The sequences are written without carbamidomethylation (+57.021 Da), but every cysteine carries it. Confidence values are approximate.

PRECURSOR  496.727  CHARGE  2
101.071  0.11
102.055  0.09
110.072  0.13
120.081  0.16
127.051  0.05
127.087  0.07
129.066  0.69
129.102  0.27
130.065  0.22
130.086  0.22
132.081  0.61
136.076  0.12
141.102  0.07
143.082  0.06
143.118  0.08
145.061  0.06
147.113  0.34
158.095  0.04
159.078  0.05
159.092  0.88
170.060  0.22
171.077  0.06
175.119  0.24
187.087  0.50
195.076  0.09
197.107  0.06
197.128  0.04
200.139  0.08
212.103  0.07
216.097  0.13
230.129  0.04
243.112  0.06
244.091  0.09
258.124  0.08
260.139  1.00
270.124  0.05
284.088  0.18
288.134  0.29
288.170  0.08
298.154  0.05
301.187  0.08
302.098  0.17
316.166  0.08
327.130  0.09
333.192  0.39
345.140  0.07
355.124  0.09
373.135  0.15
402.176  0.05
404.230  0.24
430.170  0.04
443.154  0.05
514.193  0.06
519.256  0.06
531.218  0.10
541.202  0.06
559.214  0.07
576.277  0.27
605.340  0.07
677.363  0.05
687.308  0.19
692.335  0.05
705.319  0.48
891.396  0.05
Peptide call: TWEGDAWK
Match confidence: very strong, 99%
Also possible: none
Modified residues: none
Molecular formula: C46H61N11O14
Calculated monoisotopic mass: 991.4399 Da
Explained intensity: 53%
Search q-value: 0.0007
Order not shown by the fragments: none
Fragment annotation: y1 (147.113), y2 (333.192), y3 (404.230), y4 (519.256), y5 (576.277), y6 (705.319), y7 (891.396), b2 (288.134), y1-H2O (129.102), y1-NH3 (130.086), y2-NH3 (316.166), y6-H2O (687.308), b2-H2O (270.124), a2 (260.139), AW-CO internal (230.129), GDA internal (244.091), AW internal (258.124), EGD-H2O internal (284.088), EGD internal (302.098), EGDA internal (373.135), GDAW internal (430.170), imm E (102.055), imm W (159.092)

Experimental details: The sample was prepared from Methylomonas sp. Sample conditions: strain: DH-1; material: cells; medium: nitrate mineral salts medium with 20% methane. Proteins were subjected to digestion with trypsin. The instrument was Q Exactive Plus, and the fragmentation method was HCD.